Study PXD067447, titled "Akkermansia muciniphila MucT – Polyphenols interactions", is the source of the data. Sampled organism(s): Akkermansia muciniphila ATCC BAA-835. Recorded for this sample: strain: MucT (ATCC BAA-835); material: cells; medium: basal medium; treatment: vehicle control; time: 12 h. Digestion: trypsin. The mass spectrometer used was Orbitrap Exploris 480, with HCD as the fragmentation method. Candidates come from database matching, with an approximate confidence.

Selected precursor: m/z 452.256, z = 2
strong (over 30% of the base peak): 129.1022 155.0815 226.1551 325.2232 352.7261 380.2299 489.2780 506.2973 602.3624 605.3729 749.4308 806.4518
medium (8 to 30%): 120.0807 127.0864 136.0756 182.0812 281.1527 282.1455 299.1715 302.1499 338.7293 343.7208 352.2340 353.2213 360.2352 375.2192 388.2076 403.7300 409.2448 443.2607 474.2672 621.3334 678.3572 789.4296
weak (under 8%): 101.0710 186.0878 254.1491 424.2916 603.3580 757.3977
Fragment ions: y3 +GRK = 360.2352; y4 +E = 489.2780; y5 +L = 602.3624; y6 +F = 749.4308; y6++ = 375.2192; y7 +G = 806.4518; y7++ = 403.7300; b2 +PG = 155.0815; b3 +F = 302.1499; b7 = 757.3977; y1-H2O = 129.1022; y7-NH3 = 789.4296; a2 = 127.0864; immonium F = 120.0807
Candidate sequences: {"PGFLEGRK": 0.99}
Modifications: none; Formula: C41H66N12O11; Explained intensity: 44%; Cleavages seen: 6 of 7; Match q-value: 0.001; Protein: Tetratricopeptide repeat protein (Amuc_1443, B2UKZ2); Location: 45-52; Taxon: Akkermansia muciniphila